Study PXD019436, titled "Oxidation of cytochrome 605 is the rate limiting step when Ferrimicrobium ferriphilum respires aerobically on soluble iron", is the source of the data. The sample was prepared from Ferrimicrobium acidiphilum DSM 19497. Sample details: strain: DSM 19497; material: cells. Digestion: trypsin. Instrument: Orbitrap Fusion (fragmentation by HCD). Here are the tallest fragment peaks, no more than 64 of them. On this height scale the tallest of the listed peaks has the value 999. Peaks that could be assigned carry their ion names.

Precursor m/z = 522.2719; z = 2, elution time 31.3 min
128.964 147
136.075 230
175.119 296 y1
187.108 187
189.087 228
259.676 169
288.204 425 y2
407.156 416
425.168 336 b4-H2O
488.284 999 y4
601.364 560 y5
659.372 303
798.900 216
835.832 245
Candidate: EPDTLAELR
Reliability: 99%
Close rivals: none
Modified residues: none | Chemical formula: C44H74N12O17 | Theoretical neutral mass: 1042.5295 Da | Precursor mass error: -0.2 ppm | Matched intensity: 55% | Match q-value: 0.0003 | From protein: Short chain dehydrogenase (FEAC_14400, A0A0D8FU45) | Position in protein: 207-215 | Observed mass: 1042.529 Da | Order taken from the database: E1-T4, A6-E7